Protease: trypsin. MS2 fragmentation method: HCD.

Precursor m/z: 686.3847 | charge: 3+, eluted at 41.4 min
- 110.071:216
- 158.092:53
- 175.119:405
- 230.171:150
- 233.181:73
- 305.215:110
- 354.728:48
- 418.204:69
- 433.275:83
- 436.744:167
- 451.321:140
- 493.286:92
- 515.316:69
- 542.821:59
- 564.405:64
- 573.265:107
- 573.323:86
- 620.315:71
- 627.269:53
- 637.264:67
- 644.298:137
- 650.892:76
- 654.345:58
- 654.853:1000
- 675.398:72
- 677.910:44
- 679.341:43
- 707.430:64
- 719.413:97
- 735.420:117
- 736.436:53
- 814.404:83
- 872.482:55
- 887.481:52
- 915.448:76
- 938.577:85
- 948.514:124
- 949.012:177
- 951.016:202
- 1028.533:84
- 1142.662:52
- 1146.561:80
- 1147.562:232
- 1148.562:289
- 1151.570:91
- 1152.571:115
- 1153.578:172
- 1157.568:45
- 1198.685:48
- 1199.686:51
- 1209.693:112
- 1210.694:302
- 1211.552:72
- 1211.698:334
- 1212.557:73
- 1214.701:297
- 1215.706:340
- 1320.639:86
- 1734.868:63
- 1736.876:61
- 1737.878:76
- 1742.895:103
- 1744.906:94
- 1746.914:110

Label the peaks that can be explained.
175.119 = y1 | 418.204 = y3 | 644.298 = y5 | 814.404 = y7 | 915.448 = y8 | 1028.533 = y9 | 1157.568 = y10 | 1320.639 = y11 | 515.316 = b3^2+ | 650.892 = b6^2+ | 707.430 = b7^2+ | 158.092 = y1-17 | 627.269 = y5-17 | 305.215 = whole tag

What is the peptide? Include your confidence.
(tmtpro)-K(tmtpro)YELTGLPEQDR
Confidence: 90%
Other contenders: n/a